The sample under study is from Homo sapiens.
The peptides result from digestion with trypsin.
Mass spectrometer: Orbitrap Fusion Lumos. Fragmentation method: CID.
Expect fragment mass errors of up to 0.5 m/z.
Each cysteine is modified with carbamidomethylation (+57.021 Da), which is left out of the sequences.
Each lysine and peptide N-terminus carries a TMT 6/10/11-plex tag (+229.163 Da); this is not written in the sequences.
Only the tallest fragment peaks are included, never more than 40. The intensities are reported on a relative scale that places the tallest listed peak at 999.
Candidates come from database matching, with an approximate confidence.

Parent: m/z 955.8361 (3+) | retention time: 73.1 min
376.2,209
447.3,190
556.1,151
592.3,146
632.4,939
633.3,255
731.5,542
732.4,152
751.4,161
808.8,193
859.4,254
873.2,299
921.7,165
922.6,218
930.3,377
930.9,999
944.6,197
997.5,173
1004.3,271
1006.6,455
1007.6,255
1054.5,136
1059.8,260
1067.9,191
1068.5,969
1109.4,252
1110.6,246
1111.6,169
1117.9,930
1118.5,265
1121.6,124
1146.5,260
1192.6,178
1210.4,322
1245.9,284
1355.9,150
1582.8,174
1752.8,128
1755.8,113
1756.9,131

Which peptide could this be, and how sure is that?
SRPENAIIYNNNEDFQVGQAK
Confidence: 99%

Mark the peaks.
b14^2 (930.9); y4 (632.4); b17^2 (1117.9); y5 (731.5); y7 (1006.6); b19^2 (1210.4); b13^2 (873.2); b20^2 (1245.9); b15^2 (1004.3); b18^2 (1146.5); y4 M+1 (633.3); y7 M+1 (1007.6); y6 (859.4); y1 (376.2); b12^2 (808.8); b16^2 (1067.9); y2 (447.3); b7 (997.5); b11^2 (751.4); y5 M+1 (732.4); b8^2 (556.1); y13 M+1 (1756.9); y8 (1121.6); y13 (1755.8)

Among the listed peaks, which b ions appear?
b7, b8, b11, b12, b13, b14, b15, b16, b17, b18, b19 and b20.

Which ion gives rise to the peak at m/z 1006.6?
The peak at m/z 1006.6 is y7: the last 7 residues (FQVGQAK), charge 1+.